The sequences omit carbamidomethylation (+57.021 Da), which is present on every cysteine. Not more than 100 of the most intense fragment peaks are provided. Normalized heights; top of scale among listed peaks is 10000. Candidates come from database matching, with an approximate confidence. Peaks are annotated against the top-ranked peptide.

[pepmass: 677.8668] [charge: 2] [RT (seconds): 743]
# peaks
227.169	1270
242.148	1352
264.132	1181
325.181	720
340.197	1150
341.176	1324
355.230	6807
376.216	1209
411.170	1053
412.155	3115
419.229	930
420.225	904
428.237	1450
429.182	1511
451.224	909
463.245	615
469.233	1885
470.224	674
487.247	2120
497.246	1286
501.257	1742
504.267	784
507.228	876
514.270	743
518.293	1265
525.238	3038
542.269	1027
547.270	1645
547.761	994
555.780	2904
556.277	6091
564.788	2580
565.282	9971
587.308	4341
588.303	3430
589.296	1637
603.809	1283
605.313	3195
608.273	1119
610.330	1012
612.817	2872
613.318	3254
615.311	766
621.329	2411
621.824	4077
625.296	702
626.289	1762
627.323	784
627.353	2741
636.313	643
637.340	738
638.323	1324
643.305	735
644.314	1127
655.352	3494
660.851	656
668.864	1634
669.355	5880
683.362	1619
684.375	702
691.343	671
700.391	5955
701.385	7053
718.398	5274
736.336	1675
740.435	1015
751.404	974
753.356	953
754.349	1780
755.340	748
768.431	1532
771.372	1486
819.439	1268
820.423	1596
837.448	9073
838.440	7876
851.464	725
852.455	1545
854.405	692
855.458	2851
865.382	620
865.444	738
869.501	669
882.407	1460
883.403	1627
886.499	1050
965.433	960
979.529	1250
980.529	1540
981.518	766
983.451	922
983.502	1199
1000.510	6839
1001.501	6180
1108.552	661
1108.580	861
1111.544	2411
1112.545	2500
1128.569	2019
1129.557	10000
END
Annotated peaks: 376.216 y3 | 504.267 y4 | 587.308 y5 | 700.391 y6 | 837.448 y7 | 419.229 y7++ | 1000.510 y8 | 1128.569 y9 | 564.788 y9++ | 621.329 y10++ | 355.230 b3 | 518.293 b4 | 655.352 b5 | 768.431 b6 | 851.464 b7 | 979.529 b8 | 487.247 y4-NH3 | 683.362 y6-NH3 | 819.439 y7-H2O | 820.423 y7-NH3 | 1111.544 y9-NH3 | 555.780 y9-H2O++ | 556.277 y9-NH3++ | 612.817 y10-NH3++ | 637.340 b5-H2O | 638.323 b5-NH3 | 751.404 b6-NH3 | 627.353 a5 | 740.435 a6 | 668.864 p-H2O++ | 669.355 p-NH3++ | 429.182 QYH internal | 497.246 YHLT[Dehydrated] internal | 542.269 IQYH internal | 613.318 y10-NH3++ isotope | 980.529 b8 isotope | 1112.545 y9-NH3 isotope
Top hit: LIQYHLT[Dehydrated]QQTK, probability 80%; alternatively LIQYHLTQQT[Dehydrated]K, probability 5%
Localization is not certain.
Precursor neutral mass: 1353.719 Da

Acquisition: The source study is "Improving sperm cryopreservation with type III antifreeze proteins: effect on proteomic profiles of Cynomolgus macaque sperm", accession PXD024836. Experimental condition: organism: Macaca fascicularis; material: sperm. For digestion, trypsin was used. Note that the instrument was timsTOF Pro.